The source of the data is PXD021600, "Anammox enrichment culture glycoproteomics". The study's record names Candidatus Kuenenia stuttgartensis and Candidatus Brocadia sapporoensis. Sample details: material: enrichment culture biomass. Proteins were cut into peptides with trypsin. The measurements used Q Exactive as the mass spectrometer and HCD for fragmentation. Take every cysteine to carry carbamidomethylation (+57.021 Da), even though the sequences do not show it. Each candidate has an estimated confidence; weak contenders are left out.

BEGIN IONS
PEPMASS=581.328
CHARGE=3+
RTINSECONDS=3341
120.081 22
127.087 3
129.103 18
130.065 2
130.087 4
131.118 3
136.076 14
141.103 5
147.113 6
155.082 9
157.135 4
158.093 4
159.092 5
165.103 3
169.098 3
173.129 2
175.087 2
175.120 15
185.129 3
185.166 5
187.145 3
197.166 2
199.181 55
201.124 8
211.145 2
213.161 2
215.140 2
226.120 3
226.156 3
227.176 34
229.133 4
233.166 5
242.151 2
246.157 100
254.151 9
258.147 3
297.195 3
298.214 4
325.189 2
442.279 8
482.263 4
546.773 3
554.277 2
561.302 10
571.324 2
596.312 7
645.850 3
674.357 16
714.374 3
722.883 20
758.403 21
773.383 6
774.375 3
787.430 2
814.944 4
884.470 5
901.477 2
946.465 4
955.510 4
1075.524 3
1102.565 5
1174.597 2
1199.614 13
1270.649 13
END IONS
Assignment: IIAPGVVYRPDTVDAR (0.99)
PTMs: none | Calculated mass: 1740.9523 Da | Cleavages seen: 11 of 15 | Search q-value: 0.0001 | Protein's organism: Kuenenia stuttgartiensis | Measured neutral mass: 1740.962 Da | Residues the ladder does not order: Y8-R9, P10-D11, T12-D14
Explained peaks:
- int. PG-CO, 127.09
- immonium Y, 136.08
- int. AP-CO, 141.10
- int. PG, 155.08
- int. IA-CO, 157.14
- y1-NH3, 158.09
- int. AP, 169.10
- int. TV-CO, 173.13
- y1, 175.12
- int. IA, 185.13
- a2, 199.18
- int. TV, 201.12
- int. APG, 226.12
- b2, 227.18
- y2-NH3, 229.13
- y2, 246.16
- int. PGV, 254.15
- b3, 298.21
- int. APGV, 325.19
- y9(2+), 546.77
- y5, 561.30
- y10(2+), 596.31
- y11(2+), 645.85
- y12(2+), 674.36
- y13-NH3(2+), 714.37
- y13(2+), 722.88
- y14(2+), 758.40
- y7, 773.38
- y15(2+), 814.94
- y9-NH3, 1075.52
- y10-NH3, 1174.60